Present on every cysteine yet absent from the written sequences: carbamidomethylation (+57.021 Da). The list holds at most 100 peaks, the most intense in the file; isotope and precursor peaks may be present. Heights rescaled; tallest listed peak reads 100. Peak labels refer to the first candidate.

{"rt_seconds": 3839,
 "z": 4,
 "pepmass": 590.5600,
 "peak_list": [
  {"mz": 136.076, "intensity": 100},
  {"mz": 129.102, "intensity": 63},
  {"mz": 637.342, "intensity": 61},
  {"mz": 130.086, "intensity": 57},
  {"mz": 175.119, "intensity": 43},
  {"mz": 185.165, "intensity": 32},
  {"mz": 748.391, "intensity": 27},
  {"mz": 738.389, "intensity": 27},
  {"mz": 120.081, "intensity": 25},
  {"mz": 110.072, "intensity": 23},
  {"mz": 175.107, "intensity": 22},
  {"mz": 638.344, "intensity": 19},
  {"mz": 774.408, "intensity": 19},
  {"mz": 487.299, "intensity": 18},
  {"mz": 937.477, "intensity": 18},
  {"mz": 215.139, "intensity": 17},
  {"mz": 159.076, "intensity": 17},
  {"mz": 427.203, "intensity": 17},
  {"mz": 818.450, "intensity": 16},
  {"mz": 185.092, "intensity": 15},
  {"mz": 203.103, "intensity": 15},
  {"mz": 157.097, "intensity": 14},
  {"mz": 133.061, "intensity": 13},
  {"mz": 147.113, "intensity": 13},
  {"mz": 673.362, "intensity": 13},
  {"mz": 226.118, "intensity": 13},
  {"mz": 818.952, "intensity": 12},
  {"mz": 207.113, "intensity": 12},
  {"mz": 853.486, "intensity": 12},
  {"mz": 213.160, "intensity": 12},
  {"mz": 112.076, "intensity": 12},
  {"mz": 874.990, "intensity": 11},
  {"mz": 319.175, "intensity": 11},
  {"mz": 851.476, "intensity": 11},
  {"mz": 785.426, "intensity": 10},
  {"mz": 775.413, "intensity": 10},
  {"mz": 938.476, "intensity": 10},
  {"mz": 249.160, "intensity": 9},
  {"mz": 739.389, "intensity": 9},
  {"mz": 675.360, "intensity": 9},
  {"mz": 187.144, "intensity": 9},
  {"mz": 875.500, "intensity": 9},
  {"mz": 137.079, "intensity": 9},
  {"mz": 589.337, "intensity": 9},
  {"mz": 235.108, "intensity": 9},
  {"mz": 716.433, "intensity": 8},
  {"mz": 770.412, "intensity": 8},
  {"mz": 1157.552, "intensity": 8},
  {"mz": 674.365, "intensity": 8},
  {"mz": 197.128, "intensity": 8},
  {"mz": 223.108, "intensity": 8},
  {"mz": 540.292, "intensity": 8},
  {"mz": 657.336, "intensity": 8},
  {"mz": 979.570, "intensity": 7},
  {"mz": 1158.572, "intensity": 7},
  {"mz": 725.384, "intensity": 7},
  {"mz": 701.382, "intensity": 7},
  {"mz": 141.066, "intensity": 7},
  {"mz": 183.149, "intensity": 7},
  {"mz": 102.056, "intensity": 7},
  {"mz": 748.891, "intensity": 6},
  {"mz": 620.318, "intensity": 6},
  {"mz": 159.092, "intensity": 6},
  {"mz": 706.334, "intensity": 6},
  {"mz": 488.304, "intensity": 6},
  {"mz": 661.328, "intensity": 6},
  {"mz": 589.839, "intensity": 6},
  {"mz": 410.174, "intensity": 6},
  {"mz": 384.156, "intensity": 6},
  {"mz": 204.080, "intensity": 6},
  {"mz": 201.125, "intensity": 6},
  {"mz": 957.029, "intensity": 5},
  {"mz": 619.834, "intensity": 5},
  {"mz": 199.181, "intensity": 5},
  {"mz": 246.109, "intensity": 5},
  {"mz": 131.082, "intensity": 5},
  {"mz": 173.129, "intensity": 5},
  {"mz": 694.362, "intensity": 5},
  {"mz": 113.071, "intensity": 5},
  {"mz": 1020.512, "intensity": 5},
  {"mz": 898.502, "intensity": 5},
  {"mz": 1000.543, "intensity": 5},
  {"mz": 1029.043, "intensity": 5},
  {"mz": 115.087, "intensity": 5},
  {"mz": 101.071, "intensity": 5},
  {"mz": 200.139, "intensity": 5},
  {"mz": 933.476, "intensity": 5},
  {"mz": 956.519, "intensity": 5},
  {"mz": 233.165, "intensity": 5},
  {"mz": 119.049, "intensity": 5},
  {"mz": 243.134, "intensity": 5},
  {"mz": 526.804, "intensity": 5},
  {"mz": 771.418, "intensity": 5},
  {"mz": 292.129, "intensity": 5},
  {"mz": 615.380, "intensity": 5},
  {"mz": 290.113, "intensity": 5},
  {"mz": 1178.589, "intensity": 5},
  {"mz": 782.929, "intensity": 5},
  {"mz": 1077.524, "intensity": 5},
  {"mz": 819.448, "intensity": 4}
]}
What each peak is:
  175.119 y1
  427.203 y3
  540.292 y4
  637.342 y5
  319.175 y5^2
  738.389 y6
  851.476 y7
  979.570 y8
  782.929 y13^2
  818.450 y14^2
  874.990 y15^2
  956.519 y16^2
  203.103 b2
  410.174 y3-NH3
  620.318 y5-NH3
  774.408 y13-NH3^2
  185.092 b2-H2O
  706.334 b7-H2O
  175.107 a2
  246.109 internal-TGS
  110.072 immonium H
  136.076 immonium Y
  137.079 immonium Y+i
  638.344 y5+i
  739.389 y6+i
  818.952 y14^2+i
  819.448 y14^2+2i
  957.029 y16^2+i
Peptide: TTTGSYIANRVTDKLTPIHDR (90%)
Modifications: none
Chemical formula: C101H167N31O34
Error: -7.7 ppm
Intensity explained: 40%
Neutral mass: 2358.211 Da
Residues whose order the peaks leave open: T3-S5, N9-D13, H19-D20

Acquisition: The sample is from Homo sapiens. The sample: material: primary fibroblasts; treatment: interleukin 1-beta; extract: cytoplasmic fraction; method: Q Exactive, data-dependent, label-free. Proteins were proteolysed with trypsin. The fragments were produced by HCD.